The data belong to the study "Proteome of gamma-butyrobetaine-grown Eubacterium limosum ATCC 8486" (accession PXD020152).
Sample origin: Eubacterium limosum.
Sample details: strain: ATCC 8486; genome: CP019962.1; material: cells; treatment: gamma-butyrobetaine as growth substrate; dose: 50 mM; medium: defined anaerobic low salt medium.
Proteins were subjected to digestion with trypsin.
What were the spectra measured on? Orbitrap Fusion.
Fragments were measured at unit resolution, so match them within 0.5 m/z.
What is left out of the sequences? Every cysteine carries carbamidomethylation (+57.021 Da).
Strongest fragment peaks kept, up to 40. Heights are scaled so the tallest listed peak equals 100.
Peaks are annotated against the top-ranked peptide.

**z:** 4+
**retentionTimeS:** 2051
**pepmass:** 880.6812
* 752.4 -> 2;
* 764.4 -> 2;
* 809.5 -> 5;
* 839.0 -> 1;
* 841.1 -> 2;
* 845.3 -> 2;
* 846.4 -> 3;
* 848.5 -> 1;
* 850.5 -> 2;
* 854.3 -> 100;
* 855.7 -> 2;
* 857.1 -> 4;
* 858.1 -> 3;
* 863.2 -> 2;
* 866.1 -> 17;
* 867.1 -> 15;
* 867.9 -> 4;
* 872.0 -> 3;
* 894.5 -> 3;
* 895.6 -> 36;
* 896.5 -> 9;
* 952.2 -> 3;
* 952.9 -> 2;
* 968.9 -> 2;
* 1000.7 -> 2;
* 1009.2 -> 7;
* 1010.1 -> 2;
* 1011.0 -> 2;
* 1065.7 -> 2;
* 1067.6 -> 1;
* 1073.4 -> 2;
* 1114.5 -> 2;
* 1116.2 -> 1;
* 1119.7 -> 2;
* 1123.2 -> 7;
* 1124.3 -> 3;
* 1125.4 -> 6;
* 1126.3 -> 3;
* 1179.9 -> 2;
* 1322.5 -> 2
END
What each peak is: b14(2+) = 752.4; b16(2+) = 866.1; b17(2+) = 894.5; y16(2+) = 895.6; y17(2+) = 952.2; y18(2+) = 1009.2; y19(2+) = 1065.7; y20(2+) = 1123.2
Sequences that fit: {"AKEQLDAGADYLDLNIGPAEKDGEELM[Oxidation]QWGVK": "90%"}
Modified residues: oxidation on M27; Formula: C153H239N39O54S; Calculated monoisotopic mass: 3518.6875 Da; Error: +2.3 ppm; Explained intensity: 29%; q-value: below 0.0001; Protein: Carbon monoxide dehydrogenase (acsE, A0A0U3EME7); Position in protein: 34-65; Organism: Eubacterium limosum; Residues whose order the peaks leave open: A1-L12, P18-K32